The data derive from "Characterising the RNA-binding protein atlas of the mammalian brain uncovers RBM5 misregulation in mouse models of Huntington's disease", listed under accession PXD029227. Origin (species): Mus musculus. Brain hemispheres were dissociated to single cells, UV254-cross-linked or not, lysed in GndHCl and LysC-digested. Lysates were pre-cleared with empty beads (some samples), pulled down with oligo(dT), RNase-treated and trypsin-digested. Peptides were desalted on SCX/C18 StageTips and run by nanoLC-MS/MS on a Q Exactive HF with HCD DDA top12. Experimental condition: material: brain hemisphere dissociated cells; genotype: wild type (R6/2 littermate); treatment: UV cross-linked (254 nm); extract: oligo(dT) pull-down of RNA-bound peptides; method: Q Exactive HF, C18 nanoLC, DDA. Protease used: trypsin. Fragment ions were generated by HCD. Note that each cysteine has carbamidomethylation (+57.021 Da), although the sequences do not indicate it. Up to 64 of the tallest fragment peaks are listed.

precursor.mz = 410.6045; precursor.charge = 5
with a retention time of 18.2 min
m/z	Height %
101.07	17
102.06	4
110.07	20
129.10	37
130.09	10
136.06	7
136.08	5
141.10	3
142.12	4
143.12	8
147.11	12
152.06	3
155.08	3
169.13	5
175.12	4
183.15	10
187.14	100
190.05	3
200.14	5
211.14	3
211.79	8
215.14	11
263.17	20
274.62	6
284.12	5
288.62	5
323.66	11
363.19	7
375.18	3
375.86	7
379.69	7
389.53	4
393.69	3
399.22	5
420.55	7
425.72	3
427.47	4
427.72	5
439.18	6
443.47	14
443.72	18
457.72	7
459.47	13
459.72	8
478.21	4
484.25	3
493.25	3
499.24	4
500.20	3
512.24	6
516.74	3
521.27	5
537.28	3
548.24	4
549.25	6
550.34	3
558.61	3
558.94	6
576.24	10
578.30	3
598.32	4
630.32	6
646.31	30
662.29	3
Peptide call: TLPGM(ox)HHPIQM(ox)KPADSEK (0.90)
Mods: oxidation on M5 and oxidation on M11; Formula: C87H141N25O28S2; Calculated monoisotopic mass: 2047.9819 Da; Precursor mass error: +2.0 ppm; Explained intensity: 59%; Bond coverage: 7 of 17; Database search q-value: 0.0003; Protein: CUGBP Elav-like family member 2 (Celf2, Q9Z0H4); Protein positions: 108-125; Organism: Mus musculus
Fragment annotation:
101.07 Imm-Q
102.06 Imm-E
110.07 Imm-H
129.10 y1-H2O
130.09 y1-NH3
147.11 y1
155.08 PG internal
183.15 LP-CO internal
187.14 a2
211.14 LP internal
215.14 b2
284.12 PAD internal
323.66 y6++
363.19 y3
420.55 y11+++
439.18 PGM(ox)H internal
478.21 y4
500.20 PADSE internal
516.74 y9-NH3++
549.25 y5
576.24 PGM(ox)HH internal
598.32 y11-CH4SO++
630.32 y11++
646.31 y6